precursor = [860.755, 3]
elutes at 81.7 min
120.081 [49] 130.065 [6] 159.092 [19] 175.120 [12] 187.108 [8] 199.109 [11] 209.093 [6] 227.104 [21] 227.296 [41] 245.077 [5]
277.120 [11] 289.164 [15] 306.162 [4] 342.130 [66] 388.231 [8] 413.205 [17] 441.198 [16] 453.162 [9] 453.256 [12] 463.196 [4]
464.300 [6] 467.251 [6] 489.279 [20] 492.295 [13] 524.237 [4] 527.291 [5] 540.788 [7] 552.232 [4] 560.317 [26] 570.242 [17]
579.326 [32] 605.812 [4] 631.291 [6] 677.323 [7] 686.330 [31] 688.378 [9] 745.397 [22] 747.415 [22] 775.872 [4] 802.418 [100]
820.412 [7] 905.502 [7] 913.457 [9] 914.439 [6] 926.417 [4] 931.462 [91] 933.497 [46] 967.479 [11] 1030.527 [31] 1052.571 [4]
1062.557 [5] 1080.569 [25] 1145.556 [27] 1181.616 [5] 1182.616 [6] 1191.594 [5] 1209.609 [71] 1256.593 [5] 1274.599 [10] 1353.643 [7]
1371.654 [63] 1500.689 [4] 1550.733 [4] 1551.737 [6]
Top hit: IGIAHSPAWFEPEDVEGGQATVNR (near certain)
Modified residues: none; Formula: C114H170N32O37; Monoisotopic mass: 2579.2405 Da; Stretches of unproven order: I1-H5, P7-A8
Explained peaks:
m/z 120.08: imm. F
m/z 159.09: imm. W
m/z 175.12: y(1)
m/z 199.11: internal-EP-CO
m/z 209.09: internal-EP-H2O
m/z 227.10: internal-EP
m/z 245.08: internal-ED
m/z 277.12: internal-FE
m/z 289.16: y(2)
m/z 342.13: internal-PED
m/z 388.23: y(3)
m/z 441.20: internal-PEDV
m/z 463.20: internal-WFE
m/z 464.30: a(5)
m/z 467.25: b(9)²⁺
m/z 489.28: y(4)
m/z 492.30: b(5)
m/z 540.79: b(10)²⁺
m/z 560.32: y(5)
m/z 570.24: internal-PEDVE
m/z 579.33: b(6)
m/z 631.29: internal-PAWFE
m/z 677.32: y(13)-H2O²⁺
m/z 686.33: y(13)²⁺
m/z 688.38: y(6)
m/z 745.40: y(7)
m/z 747.42: b(8)
m/z 775.87: b(14)²⁺
m/z 802.42: y(8)
m/z 905.50: a(9)
m/z 913.46: y(9)-H2O
m/z 914.44: y(9)-NH3
m/z 931.46: y(9)
m/z 933.50: b(9)
m/z 1030.53: y(10)
m/z 1052.57: a(10)
m/z 1062.56: b(10)-H2O
m/z 1080.57: b(10)
m/z 1145.56: y(11)
m/z 1181.62: a(11)
m/z 1182.62: a(11) M+1
m/z 1191.59: b(11)-H2O
m/z 1209.61: b(11)
m/z 1256.59: y(12)-H2O
m/z 1274.60: y(12)
m/z 1353.64: y(13)-H2O
m/z 1371.65: y(13)
m/z 1500.69: y(14)
m/z 1550.73: b(14)
m/z 1551.74: b(14) M+1

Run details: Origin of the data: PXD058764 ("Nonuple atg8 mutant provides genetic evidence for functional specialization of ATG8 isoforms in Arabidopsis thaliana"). Sample origin: Arabidopsis thaliana. Digestion was done with trypsin. MS/MS on Orbitrap Exploris 480, fragmentation by HCD.